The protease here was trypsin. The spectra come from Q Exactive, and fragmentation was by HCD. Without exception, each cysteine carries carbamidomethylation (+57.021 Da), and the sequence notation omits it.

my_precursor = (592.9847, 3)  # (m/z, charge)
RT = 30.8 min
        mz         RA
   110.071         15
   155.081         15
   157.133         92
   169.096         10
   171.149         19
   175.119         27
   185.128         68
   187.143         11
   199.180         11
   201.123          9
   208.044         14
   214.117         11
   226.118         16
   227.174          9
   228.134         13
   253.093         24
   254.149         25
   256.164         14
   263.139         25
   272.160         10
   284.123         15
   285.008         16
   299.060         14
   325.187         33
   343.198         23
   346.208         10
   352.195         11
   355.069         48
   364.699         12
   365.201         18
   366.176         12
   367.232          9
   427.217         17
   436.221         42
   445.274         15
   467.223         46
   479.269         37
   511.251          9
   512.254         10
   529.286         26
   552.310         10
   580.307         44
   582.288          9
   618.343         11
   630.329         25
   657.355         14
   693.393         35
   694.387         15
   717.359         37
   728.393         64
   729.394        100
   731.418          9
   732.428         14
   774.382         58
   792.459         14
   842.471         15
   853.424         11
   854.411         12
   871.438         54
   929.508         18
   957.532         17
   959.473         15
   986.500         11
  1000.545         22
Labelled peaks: 110.071 Imm-H, 175.119 y(1), 187.143 a(2), 352.195 b(3), 366.176 int(IHD), 427.217 y(9)-18^2+, 436.221 y(9)^2+, 467.223 b(4), 552.310 a(5), 580.307 b(5), 630.329 y(6), 693.393 b(6), 717.359 y(7), 774.382 y(8), 792.459 b(7), 853.424 y(9)-18, 854.411 y(9)-17, 871.438 y(9)
Possible identities:
#1 TIHDILVNPGSGNNAVR - 0.99
Modifications: none
Monoisotopic mass: 1775.9278 Da
Precursor mass error: +2.5 ppm
Intensity explained: 32%
Observed mass: 1775.932 Da
Order not fixed by the main ion series: T1-H3, G12-V16